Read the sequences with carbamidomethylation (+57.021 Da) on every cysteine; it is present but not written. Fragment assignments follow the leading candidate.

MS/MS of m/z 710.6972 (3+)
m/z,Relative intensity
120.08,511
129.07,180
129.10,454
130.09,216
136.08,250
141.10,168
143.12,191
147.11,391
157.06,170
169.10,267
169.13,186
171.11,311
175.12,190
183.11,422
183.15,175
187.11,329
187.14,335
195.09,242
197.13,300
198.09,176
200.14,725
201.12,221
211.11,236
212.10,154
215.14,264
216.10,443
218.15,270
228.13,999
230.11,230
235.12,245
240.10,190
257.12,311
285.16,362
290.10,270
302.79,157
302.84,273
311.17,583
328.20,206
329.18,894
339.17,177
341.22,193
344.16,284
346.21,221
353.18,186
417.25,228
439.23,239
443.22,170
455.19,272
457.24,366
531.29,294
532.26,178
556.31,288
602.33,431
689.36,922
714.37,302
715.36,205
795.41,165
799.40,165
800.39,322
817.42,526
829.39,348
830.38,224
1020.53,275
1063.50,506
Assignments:
m/z 147.11: y1 +K
m/z 218.15: y2 +A
m/z 346.21: y3 +Q
m/z 417.25: y4 +A
m/z 531.29: y5 +N
m/z 602.33: y6 +A
m/z 689.36: y7 +S
m/z 817.42: y8 +Q
m/z 228.13: b2 +LN
m/z 329.18: b3 +T
m/z 457.24: b4 +Q
m/z 556.31: b5 +V
m/z 129.10: y1-H2O
m/z 130.09: y1-NH3
m/z 201.12: y2-NH3
m/z 328.20: y3-H2O
m/z 799.40: y8-H2O
m/z 800.39: y8-NH3
m/z 211.11: b2-NH3
m/z 311.17: b3-H2O
m/z 439.23: b4-H2O
m/z 795.41: b7-NH3
m/z 200.14: a2
m/z 198.09: internal NT-H2O
m/z 212.10: internal TQ-H2O
m/z 216.10: internal NT
m/z 230.11: internal TQ
m/z 257.12: internal QQ
m/z 290.10: internal SSD
m/z 344.16: internal NTQ
m/z 443.22: internal NTQV
Call: LNTQVQQLSSDVQSANAQAK
P(correct): 99%
Molecular formula: C87H148N28O34; Monoisotopic mass: 2129.0713 Da; Error: -0.7 ppm; Matched intensity: 57%; Cleavages seen: 12 of 19; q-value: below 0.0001; Species: Proteus mirabilis; Neutral mass: 2129.070 Da

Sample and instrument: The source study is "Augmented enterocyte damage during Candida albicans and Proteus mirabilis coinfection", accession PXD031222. The study covers Candida albicans and Proteus mirabilis HI4320. Conditions of this sample: strain: HI4320; medium: KBM cell culture medium; treatment: none (unconditioned medium); time: 5 h. The protease here was trypsin. Tandem mass spectra were obtained on Q Exactive HF.